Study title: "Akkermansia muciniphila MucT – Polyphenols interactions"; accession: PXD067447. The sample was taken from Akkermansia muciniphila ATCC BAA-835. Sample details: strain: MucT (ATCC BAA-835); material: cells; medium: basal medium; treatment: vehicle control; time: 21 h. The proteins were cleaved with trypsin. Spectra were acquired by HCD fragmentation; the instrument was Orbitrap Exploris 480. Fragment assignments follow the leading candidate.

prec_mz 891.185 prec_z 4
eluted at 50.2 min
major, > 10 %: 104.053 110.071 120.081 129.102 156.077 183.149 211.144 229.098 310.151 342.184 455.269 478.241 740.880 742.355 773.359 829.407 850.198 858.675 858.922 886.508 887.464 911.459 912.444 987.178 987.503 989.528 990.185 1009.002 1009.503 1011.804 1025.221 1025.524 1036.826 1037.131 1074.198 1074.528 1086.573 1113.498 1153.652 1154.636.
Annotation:
y3	310.151
y1	156.077
imm(H)	110.071
imm(M)	104.053
b3	342.184
y5	478.241
y19(2+) M+1	1009.503
y19(2+)	1009.002
imm(F)	120.081
internal-PI-28	183.149
internal-PI	211.144
y7	742.355
b4	455.269
b2	229.098
b14(2+)	773.359
Best match: MPILENMVAGDKMDPVSAAHDLLSHFTYPAPGH - probable
Explained intensity: 51%; Bonds covered: 8 of 32; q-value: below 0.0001; Species: Akkermansia muciniphila; Residues whose order the peaks leave open: M1-P2, E5-D14, P15-F26, T27-Y28, P29-A30, P31-G32